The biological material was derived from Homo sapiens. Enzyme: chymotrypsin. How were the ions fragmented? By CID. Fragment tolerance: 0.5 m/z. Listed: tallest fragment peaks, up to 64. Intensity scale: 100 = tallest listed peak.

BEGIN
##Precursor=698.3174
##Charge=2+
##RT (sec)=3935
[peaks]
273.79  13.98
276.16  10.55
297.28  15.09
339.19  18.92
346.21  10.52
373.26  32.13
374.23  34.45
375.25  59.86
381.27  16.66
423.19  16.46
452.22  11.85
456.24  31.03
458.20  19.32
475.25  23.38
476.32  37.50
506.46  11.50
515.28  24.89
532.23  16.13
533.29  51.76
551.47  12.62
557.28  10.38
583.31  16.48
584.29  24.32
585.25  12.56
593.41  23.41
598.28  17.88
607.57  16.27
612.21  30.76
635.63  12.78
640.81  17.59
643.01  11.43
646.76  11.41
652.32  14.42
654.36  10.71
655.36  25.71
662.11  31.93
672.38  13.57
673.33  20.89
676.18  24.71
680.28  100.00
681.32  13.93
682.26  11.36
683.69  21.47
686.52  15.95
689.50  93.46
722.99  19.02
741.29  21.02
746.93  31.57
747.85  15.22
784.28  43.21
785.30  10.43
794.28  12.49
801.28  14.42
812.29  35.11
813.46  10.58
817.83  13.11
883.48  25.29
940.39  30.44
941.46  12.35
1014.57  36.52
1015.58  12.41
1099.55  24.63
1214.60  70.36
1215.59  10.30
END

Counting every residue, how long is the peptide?
13 residues.

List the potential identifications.
  AITGLQAEDEADY - near certain, 99%

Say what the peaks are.
689.50,p-18^2
1214.60,b12
784.28,b8
812.29,y7
456.24,b5
612.21,y5
940.39,y8
655.36,b7
1099.55,b11
584.29,b6
741.29,y6
585.25,b6+i
794.28,y7-18
941.46,y8+i
813.46,y7+i
785.30,b8+i
1215.59,b12+i